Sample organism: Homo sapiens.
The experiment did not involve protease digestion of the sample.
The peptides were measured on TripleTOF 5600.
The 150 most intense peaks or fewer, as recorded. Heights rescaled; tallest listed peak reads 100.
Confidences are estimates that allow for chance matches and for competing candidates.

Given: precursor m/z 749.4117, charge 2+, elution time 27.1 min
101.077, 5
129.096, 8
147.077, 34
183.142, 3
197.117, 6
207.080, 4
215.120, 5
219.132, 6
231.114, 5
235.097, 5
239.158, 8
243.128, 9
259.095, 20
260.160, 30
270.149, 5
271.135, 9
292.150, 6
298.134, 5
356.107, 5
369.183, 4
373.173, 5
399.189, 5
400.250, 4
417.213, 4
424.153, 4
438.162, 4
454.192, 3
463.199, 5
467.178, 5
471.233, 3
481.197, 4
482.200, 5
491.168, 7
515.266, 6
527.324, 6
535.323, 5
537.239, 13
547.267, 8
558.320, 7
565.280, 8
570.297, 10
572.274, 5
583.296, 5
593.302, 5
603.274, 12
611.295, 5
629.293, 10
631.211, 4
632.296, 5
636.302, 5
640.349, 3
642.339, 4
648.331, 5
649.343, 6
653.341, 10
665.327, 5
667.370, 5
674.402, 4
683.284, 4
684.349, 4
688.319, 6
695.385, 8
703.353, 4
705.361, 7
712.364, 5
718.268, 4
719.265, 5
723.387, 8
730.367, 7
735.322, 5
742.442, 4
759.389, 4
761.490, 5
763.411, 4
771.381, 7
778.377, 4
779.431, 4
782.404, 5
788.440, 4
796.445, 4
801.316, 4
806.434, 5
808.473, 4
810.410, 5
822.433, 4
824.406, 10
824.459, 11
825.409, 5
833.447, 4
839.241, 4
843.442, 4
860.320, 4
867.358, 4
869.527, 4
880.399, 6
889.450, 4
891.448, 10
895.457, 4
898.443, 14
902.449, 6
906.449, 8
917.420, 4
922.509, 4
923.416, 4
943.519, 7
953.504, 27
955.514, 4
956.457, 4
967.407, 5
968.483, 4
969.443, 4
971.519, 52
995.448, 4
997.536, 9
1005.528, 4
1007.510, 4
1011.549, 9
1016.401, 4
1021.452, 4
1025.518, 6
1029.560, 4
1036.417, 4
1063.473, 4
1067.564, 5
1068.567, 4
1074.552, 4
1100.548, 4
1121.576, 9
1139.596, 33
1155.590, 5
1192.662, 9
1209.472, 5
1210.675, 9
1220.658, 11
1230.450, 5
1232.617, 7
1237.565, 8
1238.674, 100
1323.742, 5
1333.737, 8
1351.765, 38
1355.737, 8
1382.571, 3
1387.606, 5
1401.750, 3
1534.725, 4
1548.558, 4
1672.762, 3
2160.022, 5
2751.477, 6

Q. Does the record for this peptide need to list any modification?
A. No, nothing to report.

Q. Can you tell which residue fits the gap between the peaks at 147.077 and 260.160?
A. Spacing 113.083 -> leucine or isoleucine (L/I), residue mass 113.084.

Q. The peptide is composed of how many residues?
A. 15 amino acid residues.

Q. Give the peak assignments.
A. y(1) (147.077) | y(2) (260.160) | y(5) (527.324) | y(6) (674.402) | y(9) (1011.549) | y(11) (1155.590) | b(8) (723.387) | b(9) (824.406) | b(10) (971.519) | b(12) (1139.596) | b(12) 2+ (570.297) | b(13) (1238.674) | b(14) (1351.765) | y(2)-NH3 (243.128) | y(8)-NH3 (895.457) | y(14)-NH3 2+ (712.364) | b(8)-H2O (705.361) | b(9)-H2O (806.434) | b(10)-H2O (953.504) | b(12)-H2O (1121.576) | b(13)-H2O (1220.658) | b(14)-H2O (1333.737) | b(14)-H2O 2+ (667.370) | a(8) (695.385) | a(9) (796.445) | a(10) (943.519) | a(13) (1210.675) | a(14) (1323.742) | int. TFPA (417.213) | b(9) isotope (825.409)

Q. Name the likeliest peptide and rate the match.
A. GALTSGVHTFPAVLQ
Certainty: 0.99

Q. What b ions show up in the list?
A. b8, b9, b10, b12, b13 and b14.

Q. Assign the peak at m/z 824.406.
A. You are looking at b(9) at m/z 824.406, which corresponds to the first 9 residues (GALTSGVHT), charge 1+.

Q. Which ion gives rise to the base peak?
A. The peak at m/z 1238.674 comes from b(13), that is, the first 13 residues (GALTSGVHTFPAV), charge 1+.

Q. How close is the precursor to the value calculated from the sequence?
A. The theoretical m/z is 749.4066, which gives an error of +6.8 ppm.